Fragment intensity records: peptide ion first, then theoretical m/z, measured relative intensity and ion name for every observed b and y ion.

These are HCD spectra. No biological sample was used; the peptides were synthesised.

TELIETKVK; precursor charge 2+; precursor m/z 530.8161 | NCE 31
147.113 295 y1
231.098 999 b2
246.181 50 y2
344.182 355 b3
374.276 63 y3
415.771 177 y7++
475.324 146 y4
480.292 49 y8++
604.366 394 y5
717.451 494 y6
830.535 609 y7

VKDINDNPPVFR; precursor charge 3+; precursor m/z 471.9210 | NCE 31
175.119 78 y1
228.171 42 b2
259.658 77 y4++
308.184 409 y5++
322.187 64 y2
343.198 39 b3
400.201 12 b7++
421.256 88 y3
456.282 40 b4
518.309 999 y4
570.325 42 b5
615.361 619 y5
657.844 17 y11++
685.352 133 b6
729.404 25 y6
799.394 103 b7
844.431 12 y7
896.447 7 b8
958.474 5 y8

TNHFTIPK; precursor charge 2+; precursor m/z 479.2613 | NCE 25
147.113 208 y1
216.098 141 b2
244.166 999 y2
301.140 3 b5++
353.157 175 b3
357.250 47 y3
357.682 5 b6++
371.716 570 y6++
406.208 10 b7++
428.737 172 y7++
458.297 75 y4
500.225 86 b4
601.273 141 b5
605.366 214 y5
714.357 269 b6
742.425 256 y6
811.410 12 b7
856.468 9 y7

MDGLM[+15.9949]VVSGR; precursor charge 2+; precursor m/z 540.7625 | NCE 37
175.119 156 y1
232.140 107 y2
247.075 294 b2
304.096 538 b3
319.172 510 y3
332.676 37 y6++
418.241 821 y4
517.309 999 y5
564.216 30 b5
663.284 8 b6
664.345 368 y6
777.429 27 y7
834.450 117 y8
949.477 109 y9

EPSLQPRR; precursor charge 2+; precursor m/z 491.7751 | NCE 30
175.119 141 y1
227.103 8 b2
335.211 6 y5++
378.727 44 y6++
427.254 999 y7++
428.273 63 y3
556.331 13 y4
756.448 25 y6
808.431 55 b7

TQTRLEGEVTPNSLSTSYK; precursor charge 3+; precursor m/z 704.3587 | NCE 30
147.113 85 y1
230.114 98 b2
310.176 36 y2
365.198 33 b6++
458.230 218 b8++
498.256 36 y4
498.753 492 y9++
507.764 38 b9++
549.277 242 y10++
558.288 197 b10++
585.288 211 y5
698.372 181 y6
729.389 98 b6
785.404 308 y7
786.410 100 b7
899.447 187 y8
915.453 731 b8
941.481 39 y17++
996.500 999 y9
1014.521 349 b9
1097.547 250 y10
1115.569 340 b10

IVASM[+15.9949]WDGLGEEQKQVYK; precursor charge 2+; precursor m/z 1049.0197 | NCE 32
147.113 380 y1
213.160 786 b2
284.197 291 b3
310.176 745 y2
371.229 163 b4
409.245 292 y3
518.264 162 b5
537.303 272 y4
665.398 333 y5
790.391 340 y13++
793.457 180 y6
819.371 194 b7
876.392 128 b8
907.425 207 y15++
922.499 300 y7
942.943 228 y16++
992.478 474 y17++
1108.563 999 y9
1221.647 161 y10
1278.669 915 y11
1393.696 545 y12
1579.775 349 y13

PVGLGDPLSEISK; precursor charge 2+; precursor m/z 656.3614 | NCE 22
147.113 77 y1
197.128 999 b2
234.145 201 y2
254.150 293 b3
347.229 107 y3
367.234 605 b4
387.224 16 y7++
424.255 124 b5
476.271 38 y4
539.282 704 b6
558.301 141 y11++
563.304 76 y5
607.835 184 y12++
636.335 23 b7
676.388 22 y6
749.419 41 b8
773.440 602 y7
836.451 24 b9
888.467 122 y8
945.489 522 y9
965.494 56 b10
1058.573 82 y10
1078.578 74 b11
1115.594 885 y11
1165.610 30 b12
1214.663 73 y12

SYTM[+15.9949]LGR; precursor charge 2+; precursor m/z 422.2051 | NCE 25
175.119 18 y1
232.140 81 y2
246.634 8 y4++
251.103 223 b2
297.157 244 y5++
345.224 146 y3
352.150 37 b3
378.689 99 y6++
492.260 187 y4
499.186 8 b4
593.308 999 y5
612.270 3 b5
756.371 20 y6